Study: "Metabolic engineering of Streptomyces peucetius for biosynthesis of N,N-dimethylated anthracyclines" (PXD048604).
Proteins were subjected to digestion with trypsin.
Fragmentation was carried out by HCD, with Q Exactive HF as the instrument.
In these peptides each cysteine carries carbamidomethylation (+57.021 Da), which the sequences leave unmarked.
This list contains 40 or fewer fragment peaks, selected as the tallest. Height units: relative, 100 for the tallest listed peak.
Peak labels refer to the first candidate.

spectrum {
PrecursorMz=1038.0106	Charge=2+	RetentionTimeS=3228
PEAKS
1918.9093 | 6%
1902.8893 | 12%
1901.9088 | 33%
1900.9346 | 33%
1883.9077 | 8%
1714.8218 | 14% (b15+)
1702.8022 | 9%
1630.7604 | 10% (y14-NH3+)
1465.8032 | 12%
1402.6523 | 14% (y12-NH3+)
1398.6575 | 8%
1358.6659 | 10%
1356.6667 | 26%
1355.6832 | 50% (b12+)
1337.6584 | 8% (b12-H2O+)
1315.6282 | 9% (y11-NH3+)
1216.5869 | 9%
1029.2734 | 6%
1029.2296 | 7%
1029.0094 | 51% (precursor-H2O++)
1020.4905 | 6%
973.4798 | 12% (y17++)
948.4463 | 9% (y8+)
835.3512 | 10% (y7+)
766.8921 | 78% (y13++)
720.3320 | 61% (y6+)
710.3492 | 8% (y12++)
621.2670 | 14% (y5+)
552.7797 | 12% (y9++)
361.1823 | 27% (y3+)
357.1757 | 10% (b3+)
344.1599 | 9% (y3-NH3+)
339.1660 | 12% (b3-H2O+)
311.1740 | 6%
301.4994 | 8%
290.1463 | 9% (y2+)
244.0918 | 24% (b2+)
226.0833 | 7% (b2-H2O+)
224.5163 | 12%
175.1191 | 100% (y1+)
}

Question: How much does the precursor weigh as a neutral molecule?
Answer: Neutral mass: 2074.007 Da; formula: (m/z − 1.00728) × 2.

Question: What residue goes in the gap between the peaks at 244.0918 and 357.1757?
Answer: The residue mass of leucine or isoleucine (L/I) is 113.0841, which matches the gap of 113.0839.

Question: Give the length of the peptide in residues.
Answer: A total of 18 residues.

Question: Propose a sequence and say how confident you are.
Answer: ENIADLSVERLDVMEADR [almost certain, 99%]

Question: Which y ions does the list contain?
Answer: y1, y2, y3, y5, y6, y7, y8, y9, y12, y13 and y17.

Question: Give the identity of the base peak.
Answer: m/z 175.1191 is identified as y1+, representing the last residue (R), charge 1+.